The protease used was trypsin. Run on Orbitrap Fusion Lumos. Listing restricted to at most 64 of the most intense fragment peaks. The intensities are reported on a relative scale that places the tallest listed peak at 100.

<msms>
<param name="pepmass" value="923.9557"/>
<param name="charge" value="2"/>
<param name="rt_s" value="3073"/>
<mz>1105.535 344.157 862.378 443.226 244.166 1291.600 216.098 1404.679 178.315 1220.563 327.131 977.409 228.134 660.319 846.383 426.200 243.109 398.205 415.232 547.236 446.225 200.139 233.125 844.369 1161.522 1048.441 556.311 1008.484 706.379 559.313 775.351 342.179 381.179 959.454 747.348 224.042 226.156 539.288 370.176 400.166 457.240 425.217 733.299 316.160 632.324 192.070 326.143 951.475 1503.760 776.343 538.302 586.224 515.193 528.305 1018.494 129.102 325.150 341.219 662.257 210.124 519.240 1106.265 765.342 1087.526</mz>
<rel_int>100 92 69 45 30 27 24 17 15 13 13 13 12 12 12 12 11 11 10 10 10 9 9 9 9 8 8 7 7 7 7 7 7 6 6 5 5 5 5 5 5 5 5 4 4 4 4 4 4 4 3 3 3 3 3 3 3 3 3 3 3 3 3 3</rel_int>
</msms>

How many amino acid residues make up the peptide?
Residue count: 18.

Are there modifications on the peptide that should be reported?
No modifications to list.

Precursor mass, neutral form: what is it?
1845.897 Da, found by subtracting 1.00728 from the m/z and multiplying the difference by 2.

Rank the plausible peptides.
TNQVIADPGGGMFISDPK, near certain, 99%

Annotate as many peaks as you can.
244.166 -> y2 +PK, 446.225 -> y4 +SD, 559.313 -> y5 +I, 706.379 -> y6 +F, 1008.484 -> y10, 1105.535 -> y11 +P, 1220.563 -> y12 +D, 1291.600 -> y13 +A, 1404.679 -> y14 +I, 1503.760 -> y15 +V, 216.098 -> b2 +TN, 344.157 -> b3 +Q, 443.226 -> b4 +V, 556.311 -> b5 +I, 129.102 -> y1-H2O, 226.156 -> y2-H2O, 1087.526 -> y11-H2O, 326.143 -> b3-H2O, 327.131 -> b3-NH3, 425.217 -> b4-H2O, 426.200 -> b4-NH3, 538.302 -> b5-H2O, 539.288 -> b5-NH3, 316.160 -> a3, 415.232 -> a4, 200.139 -> int QV-CO, 228.134 -> int QV, 243.109 -> int NQ, 341.219 -> int QVI, 342.179 -> int NQV, 400.166 -> int PGGGM, 547.236 -> int PGGGMF

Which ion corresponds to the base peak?
The peak at m/z 1105.535 is the ion y11, which here means the last 11 residues (PGGGMFISDPK), charge 1+.

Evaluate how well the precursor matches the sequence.
By calculation the m/z is 923.9538, which means an error of +2.0 ppm.